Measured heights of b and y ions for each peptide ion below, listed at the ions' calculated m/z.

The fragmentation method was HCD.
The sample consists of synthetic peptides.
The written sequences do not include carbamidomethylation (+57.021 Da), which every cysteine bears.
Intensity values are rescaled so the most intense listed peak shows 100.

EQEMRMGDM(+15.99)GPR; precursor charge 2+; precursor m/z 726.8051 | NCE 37
(977.382,100) b8
(175.119,28) y1
(476.229,20) y4
(329.193,17) y3
(258.108,9) b2
(674.293,8) b5
(272.172,6) y2
(387.151,5) b3

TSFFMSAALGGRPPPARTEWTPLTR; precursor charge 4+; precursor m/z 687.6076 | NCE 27
(804.758,100) y22+++
(755.736,79) y21+++
(853.781,60) y23+++
(712.055,58) y20+++
(683.045,15) y19+++
(189.087,14) b2
(659.366,10) y18+++
(336.155,8) b3
(597.992,7) y16+++
(761.412,7) y13++
(882.792,7) y24+++
(483.224,4) b4
(635.687,2) y17+++
(175.119,2) y1
(712.886,2) y12++
(294.179,1) y5++

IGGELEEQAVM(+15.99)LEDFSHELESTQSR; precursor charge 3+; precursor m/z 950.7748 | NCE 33
(357.177,100) b4
(578.289,46) y5
(820.416,42) y7
(949.458,37) y8
(228.134,35) b3
(707.332,33) y6
(1173.546,31) b11
(1173.549,31) y10
(912.907,30) y15++
(1086.517,30) y9
(962.441,27) y16++
(997.960,26) y17++
(171.113,23) b2
(839.389,22) y14++
(1435.645,20) y12
(1320.618,20) y11
(1564.687,18) y13
(1126.510,17) y19++
(1191.032,17) y20++
(543.762,14) y9++
(718.326,14) y12++
(175.119,14) y1
(782.847,13) y13++
(1677.768,12) b15
(1677.771,12) y14
(491.257,12) y4
(470.261,11) b5
(660.813,10) y11++
(599.304,10) b6
(262.151,9) y2
(1061.989,9) y18++
(587.278,9) y10++
(1247.574,8) y21++
(390.210,8) y3
(728.346,6) b7
(856.405,6) b8
(927.442,5) b9
(1824.807,5) y15
(1369.116,5) y24++
(354.170,4) y6++
(1026.510,4) b10
(1340.606,2) y23++

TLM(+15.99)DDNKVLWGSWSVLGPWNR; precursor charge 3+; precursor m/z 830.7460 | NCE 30
(629.315,100) y5
(742.399,54) y6
(928.500,39) y8
(572.294,32) y4
(841.468,18) y7
(1046.519,15) b9
(1258.633,10) y11
(1114.579,9) y9
(215.139,9) b2
(1232.598,9) b10
(1138.549,7) y19++
(1376.651,6) b12
(175.119,5) y1
(645.313,5) b11++
(1201.611,5) y10
(834.366,4) b7
(688.829,4) b12++
(286.651,4) y4++
(362.174,4) b3